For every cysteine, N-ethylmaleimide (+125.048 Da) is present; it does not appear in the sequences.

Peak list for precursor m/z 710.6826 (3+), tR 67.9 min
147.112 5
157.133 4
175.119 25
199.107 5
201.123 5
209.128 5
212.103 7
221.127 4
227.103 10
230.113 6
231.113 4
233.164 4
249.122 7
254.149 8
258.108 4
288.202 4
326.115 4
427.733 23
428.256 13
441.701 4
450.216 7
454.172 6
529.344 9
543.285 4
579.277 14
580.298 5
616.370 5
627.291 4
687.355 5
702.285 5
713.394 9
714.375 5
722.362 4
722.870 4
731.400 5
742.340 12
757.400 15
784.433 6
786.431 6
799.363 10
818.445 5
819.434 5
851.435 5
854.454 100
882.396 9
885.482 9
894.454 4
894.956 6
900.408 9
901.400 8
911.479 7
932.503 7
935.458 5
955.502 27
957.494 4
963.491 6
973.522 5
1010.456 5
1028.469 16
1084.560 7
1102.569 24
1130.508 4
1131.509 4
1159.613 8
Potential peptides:
1. KYESAYGTQFTPCQLLR	99%
Modified residues: only the fixed ones
Monoisotopic mass: 2129.0252 Da
Cleavages seen: 11 of 16
Organism: Rattus norvegicus
Residues the ladder does not order: K1-A5, Q14-L15
Peak annotations:
  175.119 y1
  199.107 int(TP)
  212.103 int(TQ-H2O)
  221.127 int(FT-CO)
  230.113 int(TQ)
  231.113 int(FT-H2O)
  249.122 int(FT)
  288.202 y2
  326.115 int(PC)
  427.733 y6^2
  441.701 b8-H2O^2
  454.172 int(PCQ)
  529.344 y4
  579.277 b5
  742.340 b6
  757.400 y5
  799.363 b7
  854.454 y6
  882.396 b8-H2O
  900.408 b8
  955.502 y7
  1010.456 b9-H2O
  1028.469 b9
  1084.560 y8-H2O
  1102.569 y8

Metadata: The material is from Rattus norvegicus. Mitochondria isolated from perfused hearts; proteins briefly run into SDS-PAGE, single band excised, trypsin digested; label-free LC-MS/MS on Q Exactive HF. Sample details: material: cardiac mitochondria; treatment: ex vivo ischemia-reperfusion; medium: hyperglycemic Krebs-Henseleit buffer. The proteins underwent trypsin digestion. The experiment used Q Exactive HF as its mass spectrometer.